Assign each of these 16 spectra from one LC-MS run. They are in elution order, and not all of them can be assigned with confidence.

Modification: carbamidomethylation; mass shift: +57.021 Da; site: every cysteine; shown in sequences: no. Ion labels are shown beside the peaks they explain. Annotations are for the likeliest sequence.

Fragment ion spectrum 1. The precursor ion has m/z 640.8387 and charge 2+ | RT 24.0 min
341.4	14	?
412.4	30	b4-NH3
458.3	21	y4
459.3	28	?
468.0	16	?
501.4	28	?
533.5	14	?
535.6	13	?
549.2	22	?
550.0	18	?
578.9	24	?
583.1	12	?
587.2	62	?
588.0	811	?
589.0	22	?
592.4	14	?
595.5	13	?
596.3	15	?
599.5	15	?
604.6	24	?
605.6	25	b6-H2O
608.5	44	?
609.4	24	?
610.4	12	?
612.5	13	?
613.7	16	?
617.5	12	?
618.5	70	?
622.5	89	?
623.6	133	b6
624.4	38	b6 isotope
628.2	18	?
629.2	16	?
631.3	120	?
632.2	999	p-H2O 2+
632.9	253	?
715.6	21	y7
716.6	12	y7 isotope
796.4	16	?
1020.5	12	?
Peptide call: QSVNHGEAAVIR
Reliability: strong, 85%
Modifications: none
Molecular formula: C53H89N19O18
Theoretical neutral mass: 1279.6633 Da
Protein match: Protein sidekick-2 (Sdk2, Q6V4S5)

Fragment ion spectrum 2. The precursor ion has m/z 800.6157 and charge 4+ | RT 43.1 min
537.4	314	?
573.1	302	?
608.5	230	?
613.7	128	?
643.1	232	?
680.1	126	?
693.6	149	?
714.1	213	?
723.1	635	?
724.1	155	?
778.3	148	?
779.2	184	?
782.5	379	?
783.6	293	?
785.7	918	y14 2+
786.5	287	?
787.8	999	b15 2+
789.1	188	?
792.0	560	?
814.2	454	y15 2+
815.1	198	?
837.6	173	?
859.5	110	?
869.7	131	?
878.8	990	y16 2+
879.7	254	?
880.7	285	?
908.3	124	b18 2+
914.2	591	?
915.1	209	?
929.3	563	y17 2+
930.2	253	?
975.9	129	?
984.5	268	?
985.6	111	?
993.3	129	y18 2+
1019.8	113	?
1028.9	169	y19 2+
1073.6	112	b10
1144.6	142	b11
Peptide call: QSQVTEEEAAAAQTEGPSTPSSFPAQEEHR
Reliability: strong, 90%
Modifications: none
Molecular formula: C132H203N39O54
Theoretical neutral mass: 3198.4338 Da
Protein match: A-kinase anchor protein 12 (Akap12, Q9WTQ5)

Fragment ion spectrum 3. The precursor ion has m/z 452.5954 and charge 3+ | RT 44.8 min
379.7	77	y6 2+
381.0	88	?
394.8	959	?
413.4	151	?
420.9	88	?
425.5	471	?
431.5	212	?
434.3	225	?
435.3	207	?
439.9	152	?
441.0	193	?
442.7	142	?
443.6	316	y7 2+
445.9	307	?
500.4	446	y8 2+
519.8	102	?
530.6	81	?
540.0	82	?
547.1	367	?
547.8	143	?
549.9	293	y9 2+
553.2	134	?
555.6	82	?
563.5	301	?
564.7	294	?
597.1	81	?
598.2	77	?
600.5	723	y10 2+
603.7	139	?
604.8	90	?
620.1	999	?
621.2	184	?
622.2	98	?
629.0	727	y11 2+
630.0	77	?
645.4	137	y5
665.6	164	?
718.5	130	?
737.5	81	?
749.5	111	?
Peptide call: VGTVLQLM[Oxidation]HTLK
Reliability: very strong, 99%
Modifications: oxidation on M8
Molecular formula: C60H106N16O17S
Theoretical neutral mass: 1354.7643 Da
Protein match: Neurobeachin (Nbea, Q9EPN1)

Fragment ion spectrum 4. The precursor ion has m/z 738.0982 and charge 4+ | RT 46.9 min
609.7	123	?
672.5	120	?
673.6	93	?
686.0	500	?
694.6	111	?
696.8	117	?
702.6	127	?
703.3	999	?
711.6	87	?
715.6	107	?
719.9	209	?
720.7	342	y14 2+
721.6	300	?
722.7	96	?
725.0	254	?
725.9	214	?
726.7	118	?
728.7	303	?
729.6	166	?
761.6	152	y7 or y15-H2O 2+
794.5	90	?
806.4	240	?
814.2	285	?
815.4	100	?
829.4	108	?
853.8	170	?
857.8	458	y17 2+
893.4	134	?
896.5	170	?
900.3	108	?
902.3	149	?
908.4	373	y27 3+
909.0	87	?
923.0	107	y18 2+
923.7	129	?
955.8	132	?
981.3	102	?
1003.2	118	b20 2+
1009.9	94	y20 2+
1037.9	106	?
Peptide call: NLDSSPETSSSMSSVPHSSSIANLQTASK
Reliability: strong, 90%
Modifications: none
Molecular formula: C119H197N35O50S
Theoretical neutral mass: 2948.3669 Da
Protein match: DmX-like protein 2 (Dmxl2, Q8BPN8)

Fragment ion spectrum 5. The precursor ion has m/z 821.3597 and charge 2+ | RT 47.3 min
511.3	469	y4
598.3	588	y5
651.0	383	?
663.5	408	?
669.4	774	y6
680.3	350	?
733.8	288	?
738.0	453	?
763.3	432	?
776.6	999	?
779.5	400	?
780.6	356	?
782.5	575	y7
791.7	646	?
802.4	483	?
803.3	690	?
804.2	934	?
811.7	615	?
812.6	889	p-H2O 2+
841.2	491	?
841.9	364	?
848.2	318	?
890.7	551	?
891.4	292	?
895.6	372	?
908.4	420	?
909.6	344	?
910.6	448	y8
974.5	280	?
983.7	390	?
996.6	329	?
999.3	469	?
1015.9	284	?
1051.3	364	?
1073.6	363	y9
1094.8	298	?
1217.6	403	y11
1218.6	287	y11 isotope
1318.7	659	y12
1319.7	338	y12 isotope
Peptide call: CYTGSYQLASGCFK
Reliability: strong, 90%
Modifications: only the fixed ones
Molecular formula: C71H104N18O23S2
Theoretical neutral mass: 1640.6963 Da
Protein match: Protein furry homolog (Fry, E9Q8I9)

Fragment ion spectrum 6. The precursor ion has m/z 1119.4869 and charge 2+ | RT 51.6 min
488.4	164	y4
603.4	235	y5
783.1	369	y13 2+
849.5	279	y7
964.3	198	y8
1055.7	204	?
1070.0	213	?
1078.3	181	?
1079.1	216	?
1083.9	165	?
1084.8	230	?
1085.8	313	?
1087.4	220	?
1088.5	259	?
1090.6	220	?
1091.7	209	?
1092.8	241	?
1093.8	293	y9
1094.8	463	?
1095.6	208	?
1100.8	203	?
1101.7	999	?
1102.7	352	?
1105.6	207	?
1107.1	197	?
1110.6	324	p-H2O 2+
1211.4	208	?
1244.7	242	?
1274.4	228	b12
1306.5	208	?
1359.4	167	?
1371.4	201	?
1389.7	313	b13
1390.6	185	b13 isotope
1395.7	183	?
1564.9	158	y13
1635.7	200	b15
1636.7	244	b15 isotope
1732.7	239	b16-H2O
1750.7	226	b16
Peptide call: ESVVSGDDRAEEDMDDVLEK
Reliability: strong, 90%
Modifications: none
Molecular formula: C89H144N24O41S
Theoretical neutral mass: 2236.9642 Da
Protein match: Microtubule-associated protein 1B (Map1b, P14873)

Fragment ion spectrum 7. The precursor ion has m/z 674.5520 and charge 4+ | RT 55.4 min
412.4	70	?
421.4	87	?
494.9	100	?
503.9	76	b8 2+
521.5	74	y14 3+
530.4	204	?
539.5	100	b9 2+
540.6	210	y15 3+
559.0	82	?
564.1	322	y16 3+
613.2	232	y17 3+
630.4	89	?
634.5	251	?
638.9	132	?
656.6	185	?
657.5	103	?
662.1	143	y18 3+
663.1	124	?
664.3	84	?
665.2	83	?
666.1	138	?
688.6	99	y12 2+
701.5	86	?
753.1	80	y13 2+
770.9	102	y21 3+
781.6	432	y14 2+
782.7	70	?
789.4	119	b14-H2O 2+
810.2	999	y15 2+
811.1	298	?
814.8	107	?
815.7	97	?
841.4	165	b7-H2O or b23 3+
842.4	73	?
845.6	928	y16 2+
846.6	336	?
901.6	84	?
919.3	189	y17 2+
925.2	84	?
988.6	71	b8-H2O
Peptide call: EKQPDNFFAGGEDCVVM[Oxidation]VAHESGR
Reliability: strong, 90%
Modifications: oxidation on M17
Molecular formula: C113H171N33O40S2
Theoretical neutral mass: 2694.1803 Da
Protein match: Neurocan core protein (Ncan, P55066)

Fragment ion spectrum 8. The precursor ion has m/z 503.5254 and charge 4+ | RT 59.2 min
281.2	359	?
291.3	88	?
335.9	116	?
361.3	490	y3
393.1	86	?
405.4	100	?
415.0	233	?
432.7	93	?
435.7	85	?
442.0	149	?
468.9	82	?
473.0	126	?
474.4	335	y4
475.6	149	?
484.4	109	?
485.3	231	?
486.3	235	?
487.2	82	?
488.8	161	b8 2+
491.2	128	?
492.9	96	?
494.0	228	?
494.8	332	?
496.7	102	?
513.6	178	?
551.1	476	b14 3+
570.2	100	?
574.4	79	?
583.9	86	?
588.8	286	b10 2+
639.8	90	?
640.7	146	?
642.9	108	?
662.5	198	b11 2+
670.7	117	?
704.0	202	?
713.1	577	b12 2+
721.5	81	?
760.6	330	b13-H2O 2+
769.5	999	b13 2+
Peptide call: KVEIMHTHSLFTLLGER
Reliability: strong, 90%
Modifications: none
Molecular formula: C90H147N25O25S
Theoretical neutral mass: 2010.0721 Da
Protein match: Neurobeachin (Nbea, Q9EPN1)

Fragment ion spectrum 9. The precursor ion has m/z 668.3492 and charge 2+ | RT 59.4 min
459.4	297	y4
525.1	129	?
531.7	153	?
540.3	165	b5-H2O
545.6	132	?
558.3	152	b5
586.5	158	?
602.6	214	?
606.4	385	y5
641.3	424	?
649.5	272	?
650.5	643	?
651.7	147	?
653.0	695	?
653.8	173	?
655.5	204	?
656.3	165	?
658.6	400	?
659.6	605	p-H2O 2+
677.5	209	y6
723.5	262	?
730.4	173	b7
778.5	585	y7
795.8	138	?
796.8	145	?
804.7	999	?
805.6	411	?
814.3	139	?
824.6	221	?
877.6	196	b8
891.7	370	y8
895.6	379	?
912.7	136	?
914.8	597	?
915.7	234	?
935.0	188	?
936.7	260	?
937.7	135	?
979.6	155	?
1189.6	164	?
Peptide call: ESDIITAFAVNR
Reliability: strong, 90%
Modifications: none
Molecular formula: C58H94N16O20
Theoretical neutral mass: 1334.6830 Da
Protein match: DmX-like protein 1 (Dmxl1, Q6PNC0)

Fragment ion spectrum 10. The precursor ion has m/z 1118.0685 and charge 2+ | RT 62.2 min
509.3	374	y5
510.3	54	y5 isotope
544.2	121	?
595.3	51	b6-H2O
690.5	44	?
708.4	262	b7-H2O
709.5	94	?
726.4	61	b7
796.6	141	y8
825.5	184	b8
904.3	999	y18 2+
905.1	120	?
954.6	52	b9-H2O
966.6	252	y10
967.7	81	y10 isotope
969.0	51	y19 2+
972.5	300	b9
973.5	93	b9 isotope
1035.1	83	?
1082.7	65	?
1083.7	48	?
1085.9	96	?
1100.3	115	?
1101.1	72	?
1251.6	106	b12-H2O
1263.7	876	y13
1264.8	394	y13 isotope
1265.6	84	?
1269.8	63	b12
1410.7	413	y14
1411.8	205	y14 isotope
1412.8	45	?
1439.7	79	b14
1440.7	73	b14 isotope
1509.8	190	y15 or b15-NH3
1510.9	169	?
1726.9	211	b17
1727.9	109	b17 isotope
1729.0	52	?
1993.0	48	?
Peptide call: [Gln->pyro-Glu]-QSTEPSIVM[Oxidation]PSIGLSAEPPAPK
Reliability: strong, 90%
Modifications: cyclisation to pyroglutamate on the N-terminus and oxidation on M9
Molecular formula: C98H159N23O34S
Theoretical neutral mass: 2234.1141 Da
Protein match: Microtubule-associated protein 2 (Map2, P20357)

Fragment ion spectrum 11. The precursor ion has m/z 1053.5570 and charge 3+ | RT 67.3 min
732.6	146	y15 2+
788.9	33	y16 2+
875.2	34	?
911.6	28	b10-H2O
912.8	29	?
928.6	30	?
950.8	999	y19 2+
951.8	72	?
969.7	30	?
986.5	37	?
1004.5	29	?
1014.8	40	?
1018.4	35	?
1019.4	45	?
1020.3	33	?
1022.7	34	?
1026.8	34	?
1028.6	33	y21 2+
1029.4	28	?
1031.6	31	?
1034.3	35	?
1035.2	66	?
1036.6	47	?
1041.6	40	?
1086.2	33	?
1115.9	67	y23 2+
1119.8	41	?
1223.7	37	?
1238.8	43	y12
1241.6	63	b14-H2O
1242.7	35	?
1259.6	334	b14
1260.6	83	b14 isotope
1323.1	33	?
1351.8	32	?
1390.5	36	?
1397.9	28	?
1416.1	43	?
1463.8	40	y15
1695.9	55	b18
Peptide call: GQGQVSASTISSGVPPELPGAPTNLGISNIGPR
Reliability: weak, 60%

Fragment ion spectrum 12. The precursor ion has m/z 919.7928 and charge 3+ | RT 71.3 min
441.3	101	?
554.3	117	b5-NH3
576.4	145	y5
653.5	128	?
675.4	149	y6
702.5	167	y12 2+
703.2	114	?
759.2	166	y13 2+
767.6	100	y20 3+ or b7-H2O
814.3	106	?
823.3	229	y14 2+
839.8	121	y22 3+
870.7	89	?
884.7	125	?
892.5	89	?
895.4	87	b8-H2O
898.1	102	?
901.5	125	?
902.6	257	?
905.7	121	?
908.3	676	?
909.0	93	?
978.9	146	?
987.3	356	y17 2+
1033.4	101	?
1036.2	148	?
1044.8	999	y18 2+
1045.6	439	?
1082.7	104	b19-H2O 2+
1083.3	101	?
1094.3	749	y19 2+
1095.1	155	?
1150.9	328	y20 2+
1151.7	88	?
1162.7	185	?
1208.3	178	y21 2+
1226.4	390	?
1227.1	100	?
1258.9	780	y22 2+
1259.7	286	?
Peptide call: QITDLVDQSIQINAHCFVVTADNR
Reliability: strong, 90%
Modifications: only the fixed ones
Molecular formula: C117H189N35O40S
Theoretical neutral mass: 2756.3552 Da
Protein match: Neurobeachin (Nbea, Q9EPN1)

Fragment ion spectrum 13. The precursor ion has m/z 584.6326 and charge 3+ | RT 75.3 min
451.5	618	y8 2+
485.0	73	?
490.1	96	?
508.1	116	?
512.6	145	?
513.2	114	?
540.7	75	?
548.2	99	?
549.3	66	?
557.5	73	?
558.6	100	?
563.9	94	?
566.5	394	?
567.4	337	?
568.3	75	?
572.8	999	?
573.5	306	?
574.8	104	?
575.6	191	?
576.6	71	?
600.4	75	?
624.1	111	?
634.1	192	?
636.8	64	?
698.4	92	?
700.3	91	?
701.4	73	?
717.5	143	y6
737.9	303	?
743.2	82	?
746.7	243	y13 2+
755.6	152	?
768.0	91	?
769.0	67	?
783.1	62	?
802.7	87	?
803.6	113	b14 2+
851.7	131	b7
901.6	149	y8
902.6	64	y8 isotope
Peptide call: LFTFDLNPSDDNILK
Reliability: strong, 90%
Modifications: none
Molecular formula: C80H122N18O26
Theoretical neutral mass: 1750.8778 Da
Protein match: Plexin-D1 (Plxnd1, Q3UH93)

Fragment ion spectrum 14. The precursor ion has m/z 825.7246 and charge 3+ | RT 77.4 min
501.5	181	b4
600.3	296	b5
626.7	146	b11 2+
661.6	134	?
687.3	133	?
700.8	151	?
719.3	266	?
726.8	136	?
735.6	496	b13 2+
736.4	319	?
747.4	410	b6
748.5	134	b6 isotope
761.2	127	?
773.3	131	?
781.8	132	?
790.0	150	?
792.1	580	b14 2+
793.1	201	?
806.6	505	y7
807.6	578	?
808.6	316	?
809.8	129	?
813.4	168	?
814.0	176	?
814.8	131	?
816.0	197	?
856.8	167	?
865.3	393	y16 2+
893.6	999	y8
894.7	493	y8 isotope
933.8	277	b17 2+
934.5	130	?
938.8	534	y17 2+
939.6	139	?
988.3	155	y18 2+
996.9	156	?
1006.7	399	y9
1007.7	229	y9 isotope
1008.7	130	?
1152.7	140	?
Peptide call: NWAEVFGEGNM[Oxidation]FAISPVSTFQK
Reliability: strong, 90%
Modifications: oxidation on M11
Molecular formula: C113H163N27O34S
Theoretical neutral mass: 2474.1576 Da
Protein match: Ubiquitin carboxyl-terminal hydrolase 24 (Usp24, B1AY13)

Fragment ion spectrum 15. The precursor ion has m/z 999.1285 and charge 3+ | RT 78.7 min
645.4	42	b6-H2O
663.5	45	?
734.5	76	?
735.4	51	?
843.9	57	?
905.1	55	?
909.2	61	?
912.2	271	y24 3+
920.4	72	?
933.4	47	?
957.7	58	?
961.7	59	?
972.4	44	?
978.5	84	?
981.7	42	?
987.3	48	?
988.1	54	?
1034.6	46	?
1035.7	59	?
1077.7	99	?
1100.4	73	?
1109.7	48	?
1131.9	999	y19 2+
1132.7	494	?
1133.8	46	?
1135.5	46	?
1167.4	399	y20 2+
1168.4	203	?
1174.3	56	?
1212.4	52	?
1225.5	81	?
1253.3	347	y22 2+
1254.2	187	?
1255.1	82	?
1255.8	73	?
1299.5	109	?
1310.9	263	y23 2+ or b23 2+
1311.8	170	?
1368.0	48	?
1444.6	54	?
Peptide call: FDLDGDAPDEIATYM[Oxidation]VEHDFILPAER
Reliability: weak, 60%

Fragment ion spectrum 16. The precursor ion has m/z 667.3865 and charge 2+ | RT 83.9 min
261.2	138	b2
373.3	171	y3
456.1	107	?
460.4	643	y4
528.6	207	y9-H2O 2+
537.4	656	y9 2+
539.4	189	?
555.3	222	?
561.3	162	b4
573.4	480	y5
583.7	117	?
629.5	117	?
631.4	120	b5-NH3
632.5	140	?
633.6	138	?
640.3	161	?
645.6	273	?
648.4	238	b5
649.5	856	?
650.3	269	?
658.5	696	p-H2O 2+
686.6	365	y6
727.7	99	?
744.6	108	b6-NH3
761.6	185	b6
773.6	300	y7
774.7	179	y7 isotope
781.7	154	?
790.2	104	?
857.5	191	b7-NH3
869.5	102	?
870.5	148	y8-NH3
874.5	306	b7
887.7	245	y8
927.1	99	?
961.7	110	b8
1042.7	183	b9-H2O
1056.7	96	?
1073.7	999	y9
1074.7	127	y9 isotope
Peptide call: FLWNSLLSVVR
Reliability: very strong, 99%
Modifications: none
Molecular formula: C64H100N16O15
Theoretical neutral mass: 1332.7554 Da
Protein match: ATP-binding cassette sub-family A member 7 (Abca7, Q91V24)

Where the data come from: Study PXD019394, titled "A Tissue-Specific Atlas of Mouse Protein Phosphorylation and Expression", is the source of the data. This sample is of Mus musculus origin. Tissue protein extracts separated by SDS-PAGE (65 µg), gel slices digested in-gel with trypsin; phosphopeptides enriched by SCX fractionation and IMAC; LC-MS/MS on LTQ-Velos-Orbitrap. Sample details: run type: fraction series; material: brain; extract: whole proteome, in-gel tryptic digest; fraction: 2. The digesting enzyme was trypsin. Fragmented by CID. Fragment tolerance: 0.5 m/z.